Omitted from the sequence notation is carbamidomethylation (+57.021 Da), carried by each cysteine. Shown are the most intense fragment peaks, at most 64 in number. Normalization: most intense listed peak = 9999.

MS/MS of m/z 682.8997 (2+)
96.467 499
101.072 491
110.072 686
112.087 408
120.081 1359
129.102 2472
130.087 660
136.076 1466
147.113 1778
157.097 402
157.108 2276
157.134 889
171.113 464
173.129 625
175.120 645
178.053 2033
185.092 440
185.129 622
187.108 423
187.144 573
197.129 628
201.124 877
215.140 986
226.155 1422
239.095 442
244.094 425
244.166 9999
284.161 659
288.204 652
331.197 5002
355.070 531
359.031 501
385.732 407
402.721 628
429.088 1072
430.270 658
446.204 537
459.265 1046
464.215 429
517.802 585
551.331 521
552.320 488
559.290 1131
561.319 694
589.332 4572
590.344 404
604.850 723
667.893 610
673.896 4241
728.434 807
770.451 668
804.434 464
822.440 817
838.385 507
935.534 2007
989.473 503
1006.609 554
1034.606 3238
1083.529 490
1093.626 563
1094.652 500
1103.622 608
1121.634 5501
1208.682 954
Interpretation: RPPSLPSSIVSPK [very high]
Mods: none
Chemical formula: C61H105N17O18
Theoretical neutral mass: 1363.7823 Da
Mass error: +1.8 ppm
Intensity explained: 63%
Backbone bonds with an ion: 7 of 12
Species: Pristionchus pacificus
Neutral mass: 1363.785 Da
Peak annotations:
mz,ion
147.113,y1 +K
244.166,y2 +P
331.197,y3 +S
430.270,y4 +V
1208.682,y12
604.850,y12(2+)
551.331,b5
822.440,b8 +PSS
935.534,b9 +I
1034.606,b10 +V
517.802,b10(2+)
1121.634,b11 +S
561.319,b11(2+)
129.102,y1-18
130.087,y1-17
226.155,y2-18
1093.626,y11-18
804.434,b8-18
402.721,b8-18(2+)
459.265,b9-18(2+)
1103.622,b11-18
552.320,b11-18(2+)
1006.609,a10
673.896,precursor-18(2+)
157.097,PS-28 internal
173.129,SL-28 internal
185.092,PS internal
187.108,VS internal
201.124,SL internal
284.161,VSP internal
112.087,Imm-R-17

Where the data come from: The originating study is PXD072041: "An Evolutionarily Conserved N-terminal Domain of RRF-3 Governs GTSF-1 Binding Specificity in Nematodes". The study covers Caenorhabditis briggsae and Pristionchus pacificus. The sample: material: whole animals (gravid adults); genotype: wild type; treatment: IgG control (rabbit IgG); time: adult; extract: immunoprecipitation. Protein cleavage by trypsin. MS2 spectra: HCD, acquired on Q Exactive Plus.